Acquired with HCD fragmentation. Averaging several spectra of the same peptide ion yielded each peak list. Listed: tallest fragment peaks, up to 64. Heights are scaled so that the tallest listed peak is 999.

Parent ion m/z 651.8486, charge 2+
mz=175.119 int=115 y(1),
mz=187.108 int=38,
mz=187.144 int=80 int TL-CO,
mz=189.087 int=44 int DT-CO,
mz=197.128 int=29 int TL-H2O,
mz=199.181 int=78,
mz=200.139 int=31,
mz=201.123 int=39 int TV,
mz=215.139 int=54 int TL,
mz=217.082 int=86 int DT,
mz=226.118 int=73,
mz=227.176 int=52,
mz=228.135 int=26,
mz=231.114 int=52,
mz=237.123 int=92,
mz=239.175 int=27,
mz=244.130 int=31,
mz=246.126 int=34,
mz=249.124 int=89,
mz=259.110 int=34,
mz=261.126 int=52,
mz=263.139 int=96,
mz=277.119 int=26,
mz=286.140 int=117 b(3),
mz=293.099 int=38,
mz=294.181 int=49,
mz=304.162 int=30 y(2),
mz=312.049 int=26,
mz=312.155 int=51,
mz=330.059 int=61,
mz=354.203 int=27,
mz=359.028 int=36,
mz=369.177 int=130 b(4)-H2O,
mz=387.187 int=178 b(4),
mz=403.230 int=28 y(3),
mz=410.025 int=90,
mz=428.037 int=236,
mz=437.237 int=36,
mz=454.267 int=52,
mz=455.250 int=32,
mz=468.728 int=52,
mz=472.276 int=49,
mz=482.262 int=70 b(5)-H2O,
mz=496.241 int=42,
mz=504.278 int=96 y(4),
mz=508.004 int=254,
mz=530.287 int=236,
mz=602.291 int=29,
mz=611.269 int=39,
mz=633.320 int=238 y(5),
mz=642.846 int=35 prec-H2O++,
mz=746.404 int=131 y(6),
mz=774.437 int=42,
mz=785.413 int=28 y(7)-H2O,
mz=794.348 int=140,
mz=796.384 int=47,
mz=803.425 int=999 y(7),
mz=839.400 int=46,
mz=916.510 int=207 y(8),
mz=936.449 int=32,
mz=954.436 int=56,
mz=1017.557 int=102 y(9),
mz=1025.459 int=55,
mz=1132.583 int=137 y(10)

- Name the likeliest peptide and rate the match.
  GLDTLGIETVER (confidence 0.99)